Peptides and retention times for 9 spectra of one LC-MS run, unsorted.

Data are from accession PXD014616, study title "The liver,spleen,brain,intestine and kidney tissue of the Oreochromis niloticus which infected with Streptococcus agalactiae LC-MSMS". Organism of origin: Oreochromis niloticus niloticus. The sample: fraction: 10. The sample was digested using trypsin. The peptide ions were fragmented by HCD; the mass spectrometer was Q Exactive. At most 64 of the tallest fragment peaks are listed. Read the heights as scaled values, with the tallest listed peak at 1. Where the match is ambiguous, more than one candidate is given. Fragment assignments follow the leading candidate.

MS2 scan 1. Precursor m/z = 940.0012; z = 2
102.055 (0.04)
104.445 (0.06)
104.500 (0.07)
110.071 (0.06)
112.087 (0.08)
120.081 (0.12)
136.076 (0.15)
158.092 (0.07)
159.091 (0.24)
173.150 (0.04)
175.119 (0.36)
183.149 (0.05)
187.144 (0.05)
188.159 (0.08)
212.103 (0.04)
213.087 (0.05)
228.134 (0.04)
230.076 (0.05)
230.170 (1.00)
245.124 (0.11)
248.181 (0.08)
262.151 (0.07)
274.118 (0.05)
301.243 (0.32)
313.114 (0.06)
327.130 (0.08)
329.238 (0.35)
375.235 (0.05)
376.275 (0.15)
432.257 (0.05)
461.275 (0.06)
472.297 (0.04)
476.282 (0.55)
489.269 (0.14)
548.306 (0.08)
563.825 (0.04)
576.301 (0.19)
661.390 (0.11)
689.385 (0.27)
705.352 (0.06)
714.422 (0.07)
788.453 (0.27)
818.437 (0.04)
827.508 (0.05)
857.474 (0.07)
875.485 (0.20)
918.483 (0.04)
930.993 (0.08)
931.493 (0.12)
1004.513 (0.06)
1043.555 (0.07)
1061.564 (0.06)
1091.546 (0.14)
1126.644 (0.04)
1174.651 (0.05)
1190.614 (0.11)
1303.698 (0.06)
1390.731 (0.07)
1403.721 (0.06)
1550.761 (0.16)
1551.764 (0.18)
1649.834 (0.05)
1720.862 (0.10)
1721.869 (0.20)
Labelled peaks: 175.119 is y1 +R, 262.151 is y2 +S, 375.235 is y3 +I, 476.282 is y4 +T, 705.352 is y6 +ND, 818.437 is y7 +I, 1004.513 is y8 +W, 1091.546 is y9 +S, 1190.614 is y10 +V, 1303.698 is y11 +L, 1390.731 is y12 +S, 1550.761 is y13 +C(+57.02), 329.238 is b1 +(+229.16)-V, 489.269 is b2 +C(+57.02), 576.301 is b3 +S, 689.385 is b4 +L, 788.453 is b5 +V, 875.485 is b6 +S, 1061.564 is b7 +W, 1174.651 is b8 +I, 1403.721 is b10 +ND, 158.092 is y1-NH3, 245.124 is y2-NH3, 857.474 is b6-H2O, 1043.555 is b7-H2O, 301.243 is a1, 461.275 is a2, 548.306 is a3, 661.390 is a4, 930.993 is prec-H2O++, 931.493 is prec-NH3++, 228.134 is IN internal, 230.076 is ND internal, 274.118 is SW internal, 112.087 is Imm-R-NH3, 159.091 is Imm-W, 230.170 is intact tag, 1551.764 is y13 isotope
Candidate peptides: {"(+229.16)-VC(+57.02)SLVSWINDTISR": 0.99}
RT (min): 90.3

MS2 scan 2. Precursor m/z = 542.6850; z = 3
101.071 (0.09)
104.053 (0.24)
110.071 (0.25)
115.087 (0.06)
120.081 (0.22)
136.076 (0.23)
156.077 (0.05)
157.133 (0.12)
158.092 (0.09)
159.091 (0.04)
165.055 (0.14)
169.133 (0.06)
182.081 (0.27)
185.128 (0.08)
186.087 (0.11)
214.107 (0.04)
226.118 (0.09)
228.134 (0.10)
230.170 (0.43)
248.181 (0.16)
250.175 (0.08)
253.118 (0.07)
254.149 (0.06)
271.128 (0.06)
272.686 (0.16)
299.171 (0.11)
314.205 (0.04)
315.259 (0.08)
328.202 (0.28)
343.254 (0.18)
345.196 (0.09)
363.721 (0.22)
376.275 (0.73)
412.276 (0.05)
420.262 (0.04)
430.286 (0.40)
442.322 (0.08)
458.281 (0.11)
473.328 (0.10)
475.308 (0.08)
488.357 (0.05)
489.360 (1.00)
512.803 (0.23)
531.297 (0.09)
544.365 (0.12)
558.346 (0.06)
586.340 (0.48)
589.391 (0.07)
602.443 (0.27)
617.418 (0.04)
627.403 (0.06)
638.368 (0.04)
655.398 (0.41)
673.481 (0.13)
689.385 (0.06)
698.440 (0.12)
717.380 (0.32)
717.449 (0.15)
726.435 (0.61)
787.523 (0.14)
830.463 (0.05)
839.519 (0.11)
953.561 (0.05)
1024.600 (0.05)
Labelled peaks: 376.275 is y1 +K(+229.16), 489.360 is y2 +L, 602.443 is y3 +I, 673.481 is y4 +A, 787.523 is y5 +N, 343.254 is b1 +(+229.16)-I, 430.286 is b2 +S, 655.398 is b4 +PQ, 726.435 is b5 +A, 839.519 is b6 +L, 953.561 is b7 +N, 1024.600 is b8 +A, 412.276 is b2-H2O, 638.368 is b4-NH3, 315.259 is a1, 627.403 is a4, 698.440 is a5, 157.133 is AL-CO internal, 158.092 is NA-CO internal, 185.128 is AL internal, 186.087 is NA internal, 226.118 is PQ internal, 228.134 is LN internal, 299.171 is ALN internal, 101.071 is Imm-Q, 230.170 is intact tag
Candidate peptides: {"(+229.16)-ISPQALNAILK(+229.16)": 0.99}
RT (min): 77.9

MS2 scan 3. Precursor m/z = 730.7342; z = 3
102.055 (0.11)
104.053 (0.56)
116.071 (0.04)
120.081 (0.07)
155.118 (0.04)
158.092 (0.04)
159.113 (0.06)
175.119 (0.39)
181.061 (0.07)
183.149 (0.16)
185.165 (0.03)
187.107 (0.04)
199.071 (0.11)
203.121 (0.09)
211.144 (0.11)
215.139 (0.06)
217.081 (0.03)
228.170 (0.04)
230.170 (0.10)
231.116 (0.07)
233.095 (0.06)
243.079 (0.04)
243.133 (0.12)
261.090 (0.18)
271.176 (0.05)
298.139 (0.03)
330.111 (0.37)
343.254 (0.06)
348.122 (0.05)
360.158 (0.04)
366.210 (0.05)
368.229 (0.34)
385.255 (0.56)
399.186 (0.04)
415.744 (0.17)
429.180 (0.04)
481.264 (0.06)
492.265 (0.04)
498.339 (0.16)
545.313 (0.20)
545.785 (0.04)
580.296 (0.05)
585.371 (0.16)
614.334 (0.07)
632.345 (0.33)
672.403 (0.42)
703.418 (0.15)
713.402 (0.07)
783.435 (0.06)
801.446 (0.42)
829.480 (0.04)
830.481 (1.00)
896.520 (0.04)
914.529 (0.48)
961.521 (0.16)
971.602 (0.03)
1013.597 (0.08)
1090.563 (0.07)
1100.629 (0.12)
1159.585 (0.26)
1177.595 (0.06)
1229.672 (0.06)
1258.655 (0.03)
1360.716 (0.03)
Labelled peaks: 175.119 is y1 +R, 385.255 is y3 +PI, 498.339 is y4 +I, 585.371 is y5 +S, 672.403 is y6 +S, 801.446 is y7 +E, 914.529 is y8 +L, 1013.597 is y9 +V, 1100.629 is y10 +S, 1229.672 is y11 +E, 1360.716 is y12 +M, 343.254 is b1 +(+229.16)-L, 545.313 is b3 +SD, 632.345 is b4 +S, 830.481 is b6 +VV, 961.521 is b7 +M, 1090.563 is b8 +E, 1177.595 is b9 +S, 158.092 is y1-NH3, 271.176 is y2-NH3, 368.229 is y3-NH3, 783.435 is y7-H2O, 896.520 is y8-H2O, 614.334 is b4-H2O, 713.402 is b5-H2O, 1159.585 is b9-H2O, 1258.655 is b10-H2O, 159.113 is SV-CO internal, 183.149 is IP-CO internal, 187.107 is SV internal, 199.071 is ES-H2O internal, 203.121 is VM-CO internal, 211.144 is IP internal, 215.139 is LE-CO internal, 217.081 is ES internal, 231.116 is VM internal, 233.095 is ME-CO internal, 243.079 is ME-H2O internal, 243.133 is LE internal, 261.090 is ME internal, 330.111 is MES-H2O internal, 348.122 is MES internal, 360.158 is VME internal, 102.055 is Imm-E, 104.053 is Imm-M, 230.170 is intact tag
Candidate peptides: {"(+229.16)-LSDSVVMESVLESSIPIR": 0.99}
RT (min): 88.8

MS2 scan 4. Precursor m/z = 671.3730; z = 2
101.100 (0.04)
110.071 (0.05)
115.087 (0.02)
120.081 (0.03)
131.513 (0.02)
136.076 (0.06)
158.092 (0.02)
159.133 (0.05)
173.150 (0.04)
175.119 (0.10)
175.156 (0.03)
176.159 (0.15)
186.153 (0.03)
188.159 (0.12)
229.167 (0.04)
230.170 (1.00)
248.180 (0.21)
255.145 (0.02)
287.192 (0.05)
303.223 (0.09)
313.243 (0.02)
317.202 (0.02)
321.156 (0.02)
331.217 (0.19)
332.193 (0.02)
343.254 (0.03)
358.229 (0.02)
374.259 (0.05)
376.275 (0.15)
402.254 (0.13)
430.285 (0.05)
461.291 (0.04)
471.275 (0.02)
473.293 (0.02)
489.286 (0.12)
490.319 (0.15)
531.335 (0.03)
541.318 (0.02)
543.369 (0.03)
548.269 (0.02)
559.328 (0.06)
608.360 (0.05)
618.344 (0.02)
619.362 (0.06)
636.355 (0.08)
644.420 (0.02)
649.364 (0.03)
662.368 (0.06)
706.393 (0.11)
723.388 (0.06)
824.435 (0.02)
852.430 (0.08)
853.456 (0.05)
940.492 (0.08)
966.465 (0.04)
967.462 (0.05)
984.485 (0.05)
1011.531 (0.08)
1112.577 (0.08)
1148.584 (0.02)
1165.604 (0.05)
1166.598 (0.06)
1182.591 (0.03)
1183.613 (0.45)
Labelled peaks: 376.275 is y1 +K(+229.16), 490.319 is y2 +N, 619.362 is y3 +E, 706.393 is y4 +S, 853.456 is y5 +F, 940.492 is y6 +S, 1011.531 is y7 +A, 331.217 is b1 +(+229.16)-T, 402.254 is b2 +A, 489.286 is b3 +S, 636.355 is b4 +F, 723.388 is b5 +S, 852.430 is b6 +E, 966.465 is b7 +N, 473.293 is y2-NH3, 471.275 is b3-H2O, 618.344 is b4-H2O, 303.223 is a1, 374.259 is a2, 461.291 is a3, 608.360 is a4, 824.435 is a6, 662.368 is prec-H2O++, 120.081 is Imm-F, 230.170 is intact tag, 967.462 is b7 isotope
Candidate peptides: {"(+229.16)-TASFSENK(+229.16)": 0.99}
RT (min): 33.6

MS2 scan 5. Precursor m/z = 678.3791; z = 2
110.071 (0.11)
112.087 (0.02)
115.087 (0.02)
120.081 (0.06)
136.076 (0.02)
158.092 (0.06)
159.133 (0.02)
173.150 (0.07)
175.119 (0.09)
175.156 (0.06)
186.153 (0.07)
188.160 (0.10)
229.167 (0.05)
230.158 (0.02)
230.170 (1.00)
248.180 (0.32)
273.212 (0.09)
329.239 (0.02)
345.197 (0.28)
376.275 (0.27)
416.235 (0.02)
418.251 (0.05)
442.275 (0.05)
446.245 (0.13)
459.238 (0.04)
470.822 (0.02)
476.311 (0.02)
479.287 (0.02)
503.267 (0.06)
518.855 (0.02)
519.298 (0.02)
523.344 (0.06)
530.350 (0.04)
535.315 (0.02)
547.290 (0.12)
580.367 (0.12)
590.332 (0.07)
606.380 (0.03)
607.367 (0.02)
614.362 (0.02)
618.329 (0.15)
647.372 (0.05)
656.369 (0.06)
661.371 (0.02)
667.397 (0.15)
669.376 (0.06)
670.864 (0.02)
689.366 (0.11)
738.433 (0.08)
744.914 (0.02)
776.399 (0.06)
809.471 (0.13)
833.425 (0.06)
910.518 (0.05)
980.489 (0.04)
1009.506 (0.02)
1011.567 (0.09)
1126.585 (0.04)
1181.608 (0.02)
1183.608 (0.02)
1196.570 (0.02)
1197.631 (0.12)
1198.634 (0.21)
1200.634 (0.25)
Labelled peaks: 376.275 is y1 +K(+229.16), 523.344 is y2 +F, 580.367 is y3 +G, 667.397 is y4 +S, 738.433 is y5 +A, 809.471 is y6 +A, 910.518 is y7 +T, 1011.567 is y8 +T, 345.197 is b1 +(+229.16)-D, 446.245 is b2 +T, 547.290 is b3 +T, 618.329 is b4 +A, 689.366 is b5 +A, 776.399 is b6 +S, 833.425 is b7 +G, 980.489 is b8 +F, 418.251 is a2, 519.298 is a3, 590.332 is a4, 661.371 is a5, 669.376 is prec-H2O++, 120.081 is Imm-F, 230.170 is intact tag
Candidate peptides: {"(+229.16)-DTTAASGFK(+229.16)": 0.99}
RT (min): 36.6

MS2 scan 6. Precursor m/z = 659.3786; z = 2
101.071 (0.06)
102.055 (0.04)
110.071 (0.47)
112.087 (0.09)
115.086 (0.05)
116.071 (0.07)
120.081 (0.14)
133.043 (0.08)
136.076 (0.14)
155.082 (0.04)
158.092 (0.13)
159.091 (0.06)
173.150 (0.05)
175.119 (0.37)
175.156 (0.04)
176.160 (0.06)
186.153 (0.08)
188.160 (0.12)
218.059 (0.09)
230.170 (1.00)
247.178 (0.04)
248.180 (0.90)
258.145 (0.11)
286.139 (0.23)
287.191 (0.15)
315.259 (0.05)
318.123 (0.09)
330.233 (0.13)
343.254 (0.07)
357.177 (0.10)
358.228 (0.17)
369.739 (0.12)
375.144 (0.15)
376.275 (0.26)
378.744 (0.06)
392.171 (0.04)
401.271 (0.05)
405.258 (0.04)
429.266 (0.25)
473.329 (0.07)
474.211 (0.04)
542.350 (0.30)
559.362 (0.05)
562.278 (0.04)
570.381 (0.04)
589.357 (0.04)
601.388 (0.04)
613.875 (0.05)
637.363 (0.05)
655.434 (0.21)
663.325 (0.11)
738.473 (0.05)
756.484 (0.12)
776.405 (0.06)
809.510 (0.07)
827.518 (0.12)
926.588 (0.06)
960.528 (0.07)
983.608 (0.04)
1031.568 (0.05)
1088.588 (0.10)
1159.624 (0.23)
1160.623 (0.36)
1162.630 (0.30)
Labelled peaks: 175.119 is y1 +R, 392.171 is y3 +GC(+57.02), 562.278 is y5 +AV, 663.325 is y6 +T, 776.405 is y7 +I, 960.528 is y9 +AL, 1031.568 is y10 +A, 287.191 is b1 +(+229.16)-G, 358.228 is b2 +A, 429.266 is b3 +A, 542.350 is b4 +L, 655.434 is b5 +I, 756.484 is b6 +T, 827.518 is b7 +A, 926.588 is b8 +V, 983.608 is b9 +G, 158.092 is y1-NH3, 318.123 is y2-NH3, 375.144 is y3-NH3, 474.211 is y4-NH3, 738.473 is b6-H2O, 809.510 is b7-H2O, 330.233 is a2, 401.271 is a3, 112.087 is Imm-R-NH3, 133.043 is Imm-C(cam), 230.170 is intact tag
Candidate peptides: {"(+229.16)-GAALITAVGC(+57.02)R": 0.99}
RT (min): 49.4

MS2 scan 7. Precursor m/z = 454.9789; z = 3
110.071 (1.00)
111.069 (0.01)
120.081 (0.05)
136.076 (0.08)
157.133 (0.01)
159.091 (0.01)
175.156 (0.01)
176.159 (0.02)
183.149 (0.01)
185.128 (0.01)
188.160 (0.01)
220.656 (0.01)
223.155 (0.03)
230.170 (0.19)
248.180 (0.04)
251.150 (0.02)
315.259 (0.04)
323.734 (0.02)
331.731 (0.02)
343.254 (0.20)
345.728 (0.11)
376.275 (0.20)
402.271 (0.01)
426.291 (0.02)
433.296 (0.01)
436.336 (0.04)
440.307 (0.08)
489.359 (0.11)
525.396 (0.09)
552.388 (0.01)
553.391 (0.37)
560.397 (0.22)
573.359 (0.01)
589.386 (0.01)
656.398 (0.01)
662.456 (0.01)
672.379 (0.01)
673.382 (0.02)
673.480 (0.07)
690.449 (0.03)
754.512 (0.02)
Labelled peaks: 376.275 is y1 +K(+229.16), 489.359 is y2 +I, 560.397 is y3 +A, 673.480 is y4 +I, 343.254 is b1 +(+229.16)-L, 440.307 is b2 +P, 553.391 is b3 +I, 690.449 is b4 +H, 345.728 is b4++, 402.271 is b5++ +I, 315.259 is a1, 525.396 is a3, 662.456 is a4, 157.133 is IA-CO internal, 185.128 is IA internal, 223.155 is IH-CO internal, 251.150 is IH internal, 110.071 is Imm-H, 230.170 is intact tag
Candidate peptides: {"(+229.16)-LPIHIAIK(+229.16)": 0.99}
RT (min): 58.7

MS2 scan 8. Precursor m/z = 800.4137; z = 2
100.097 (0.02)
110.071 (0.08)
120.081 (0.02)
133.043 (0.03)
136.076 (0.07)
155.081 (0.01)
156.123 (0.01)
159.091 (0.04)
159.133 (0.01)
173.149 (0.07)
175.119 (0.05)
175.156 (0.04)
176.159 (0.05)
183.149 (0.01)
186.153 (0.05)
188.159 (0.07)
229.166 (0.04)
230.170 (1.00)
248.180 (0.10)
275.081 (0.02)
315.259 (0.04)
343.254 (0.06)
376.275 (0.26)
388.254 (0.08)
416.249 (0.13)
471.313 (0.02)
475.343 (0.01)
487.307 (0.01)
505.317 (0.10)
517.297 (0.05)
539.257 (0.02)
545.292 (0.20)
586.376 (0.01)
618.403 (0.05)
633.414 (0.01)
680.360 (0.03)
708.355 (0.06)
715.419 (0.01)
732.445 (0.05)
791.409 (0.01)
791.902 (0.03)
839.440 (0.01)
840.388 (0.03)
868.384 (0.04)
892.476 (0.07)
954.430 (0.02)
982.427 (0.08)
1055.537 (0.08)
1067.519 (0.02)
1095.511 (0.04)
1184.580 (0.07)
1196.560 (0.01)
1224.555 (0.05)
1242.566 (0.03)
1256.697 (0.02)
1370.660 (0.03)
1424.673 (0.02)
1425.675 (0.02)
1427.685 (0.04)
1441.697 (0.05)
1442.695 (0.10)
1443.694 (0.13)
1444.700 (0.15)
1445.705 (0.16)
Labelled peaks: 376.275 is y1 +K(+229.16), 505.317 is y2 +E, 618.403 is y3 +L, 732.445 is y4 +N, 892.476 is y5 +C(+57.02), 1055.537 is y6 +Y, 1184.580 is y7 +E, 416.249 is b1 +(+229.16)-W, 545.292 is b2 +E, 708.355 is b3 +Y, 868.384 is b4 +C(+57.02), 982.427 is b5 +N, 1095.511 is b6 +L, 1224.555 is b7 +E, 487.307 is y2-H2O, 715.419 is y4-NH3, 388.254 is a1, 517.297 is a2, 680.360 is a3, 840.388 is a4, 954.430 is a5, 1067.519 is a6, 1196.560 is a7, 791.409 is prec-H2O++, 791.902 is prec-NH3++, 133.043 is Imm-C(cam), 136.076 is Imm-Y, 159.091 is Imm-W, 230.170 is intact tag
Candidate peptides: {"(+229.16)-WEYC(+57.02)NLEK(+229.16)": 0.99}
RT (min): 58.5

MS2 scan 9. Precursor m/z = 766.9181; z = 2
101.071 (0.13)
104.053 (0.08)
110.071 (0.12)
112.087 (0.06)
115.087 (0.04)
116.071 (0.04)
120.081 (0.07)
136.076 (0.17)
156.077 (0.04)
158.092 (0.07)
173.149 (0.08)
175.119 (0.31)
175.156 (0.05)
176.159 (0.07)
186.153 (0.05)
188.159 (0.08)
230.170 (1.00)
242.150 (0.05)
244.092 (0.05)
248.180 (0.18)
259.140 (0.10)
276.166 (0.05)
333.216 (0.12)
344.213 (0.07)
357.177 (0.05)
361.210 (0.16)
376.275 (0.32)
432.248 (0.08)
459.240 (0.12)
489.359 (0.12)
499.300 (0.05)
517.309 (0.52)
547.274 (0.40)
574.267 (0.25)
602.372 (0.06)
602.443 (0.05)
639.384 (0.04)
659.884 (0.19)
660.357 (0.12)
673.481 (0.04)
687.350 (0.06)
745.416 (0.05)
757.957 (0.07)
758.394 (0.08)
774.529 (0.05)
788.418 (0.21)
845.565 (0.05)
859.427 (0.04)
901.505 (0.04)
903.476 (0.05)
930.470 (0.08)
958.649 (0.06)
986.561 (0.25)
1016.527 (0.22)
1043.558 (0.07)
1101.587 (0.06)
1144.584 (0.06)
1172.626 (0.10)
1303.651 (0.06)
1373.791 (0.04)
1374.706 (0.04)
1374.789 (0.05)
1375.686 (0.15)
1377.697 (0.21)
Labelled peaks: 175.119 is y1 +R, 276.166 is y2 +T, 517.309 is y4 +QL, 745.416 is y6 +ID, 986.561 is y8 +LQ, 1101.587 is y9 +D, 1172.626 is y10 +A, 361.210 is b1 +(+229.16)-M, 432.248 is b2 +A, 547.274 is b3 +D, 660.357 is b4 +L, 788.418 is b5 +Q, 901.505 is b6 +I, 1016.527 is b7 +D, 1144.584 is b8 +Q, 158.092 is y1-NH3, 259.140 is y2-NH3, 499.300 is y4-H2O, 333.216 is a1, 357.177 is DLQ internal, 101.071 is Imm-Q, 104.053 is Imm-M, 112.087 is Imm-R-NH3, 230.170 is intact tag
Candidate peptides: {"(+229.16)-MADLQIDQLTR": 0.99}
Likely co-fragmented peptide: (+229.16)-NDDLATAILK(+229.16) [z=2] - 376.275 is y1, 459.240 is b2, 489.359 is y2, 574.267 is b3, 602.443 is y3, 673.481 is y4, 687.350 is b4, 774.529 is y5, 845.565 is y6, 930.470 is b7, 958.649 is y7, 1043.558 is b8
RT (min): 65.0